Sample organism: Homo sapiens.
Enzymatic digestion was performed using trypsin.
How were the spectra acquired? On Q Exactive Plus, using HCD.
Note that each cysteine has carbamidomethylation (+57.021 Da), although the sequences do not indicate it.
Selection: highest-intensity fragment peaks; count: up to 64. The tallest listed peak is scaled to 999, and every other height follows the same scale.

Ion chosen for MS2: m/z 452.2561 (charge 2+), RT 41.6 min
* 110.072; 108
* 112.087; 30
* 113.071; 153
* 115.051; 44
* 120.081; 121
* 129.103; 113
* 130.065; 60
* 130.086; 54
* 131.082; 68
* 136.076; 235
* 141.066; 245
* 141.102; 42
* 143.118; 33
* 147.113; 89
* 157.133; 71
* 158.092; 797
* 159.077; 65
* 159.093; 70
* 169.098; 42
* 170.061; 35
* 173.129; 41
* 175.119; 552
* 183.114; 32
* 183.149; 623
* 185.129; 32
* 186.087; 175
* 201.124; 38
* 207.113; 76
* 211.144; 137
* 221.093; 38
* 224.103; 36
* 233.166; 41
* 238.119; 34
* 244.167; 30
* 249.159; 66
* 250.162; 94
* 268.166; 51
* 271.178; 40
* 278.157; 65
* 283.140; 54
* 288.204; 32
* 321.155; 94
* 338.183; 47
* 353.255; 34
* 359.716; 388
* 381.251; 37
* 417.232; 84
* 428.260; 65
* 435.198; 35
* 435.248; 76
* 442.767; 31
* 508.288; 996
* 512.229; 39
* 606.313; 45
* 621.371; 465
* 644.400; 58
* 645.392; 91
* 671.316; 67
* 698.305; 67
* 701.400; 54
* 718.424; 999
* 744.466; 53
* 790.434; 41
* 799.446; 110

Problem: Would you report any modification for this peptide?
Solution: No, there is none to report.

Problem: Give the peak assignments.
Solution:
175.12 → y(1)
338.18 → y(2)
508.29 → y(4)
621.37 → y(5)
718.42 → y(6)
359.72 → y(6)++
186.09 → b(2)
283.14 → b(3)
321.16 → y(2)-NH3
701.40 → y(6)-NH3
158.09 → a(2)
141.10 → int(AP-CO)
169.10 → int(AP)
183.15 → int(PI-CO)
211.14 → int(PI)
268.17 → int(PIG)
381.25 → int(PIGL)
112.09 → imm. R-NH3
136.08 → imm. Y

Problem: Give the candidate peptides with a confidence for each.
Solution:
- NAPIGLYR: 0.98

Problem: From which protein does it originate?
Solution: Protein-glutamine gamma-glutamyltransferase 2 (TGM2, P21980), residues 109 to 116.